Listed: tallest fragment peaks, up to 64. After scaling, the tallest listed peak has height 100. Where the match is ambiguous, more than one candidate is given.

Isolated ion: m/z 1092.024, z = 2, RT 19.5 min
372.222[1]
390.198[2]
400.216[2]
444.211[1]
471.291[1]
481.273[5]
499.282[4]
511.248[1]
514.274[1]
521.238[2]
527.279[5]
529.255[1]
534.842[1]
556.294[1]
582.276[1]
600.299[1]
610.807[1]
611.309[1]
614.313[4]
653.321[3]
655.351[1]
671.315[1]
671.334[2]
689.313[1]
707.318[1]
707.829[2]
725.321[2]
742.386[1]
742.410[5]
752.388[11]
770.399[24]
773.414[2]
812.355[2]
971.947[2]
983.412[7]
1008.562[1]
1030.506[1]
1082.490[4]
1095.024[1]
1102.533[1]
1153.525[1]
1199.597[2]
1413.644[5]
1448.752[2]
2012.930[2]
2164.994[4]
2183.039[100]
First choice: GIAGTVDGVPYAVGNSGFMQDK (99%)
Modified residues: none
Chemical formula: C95H147N25O32S
Calculated mass: 2182.0365 Da
Matched intensity: 84%
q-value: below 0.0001
Measured neutral mass: 2182.033 Da
Marked peaks:
* 372.222 = a5
* 390.198 = y3
* 400.216 = b5
* 471.291 = a6
* 481.273 = b6-H2O
* 499.282 = b6
* 521.238 = y4
* 614.313 = b7
* 653.321 = b8-H2O
* 671.334 = b8
* 707.318 = y13++
* 725.321 = y6
* 742.410 = a9
* 752.388 = b9-H2O
* 770.399 = b9
* 812.355 = y7
* 983.412 = y9
* 1030.506 = b11
* 1082.490 = y10
* 1153.525 = y11
* 1413.644 = y13
* 2012.930 = y20
* 2183.039 = parent

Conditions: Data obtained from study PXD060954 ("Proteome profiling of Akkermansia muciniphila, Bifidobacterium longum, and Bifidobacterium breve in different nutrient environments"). Sample origin: Akkermansia muciniphila ATCC BAA-835. Experimental condition: strain: ATCC BAA-835; treatment: monoculture; medium: BHI base medium; material: cell pellet; time: 24 h. Cleaved with trypsin. Acquired on timsTOF Pro.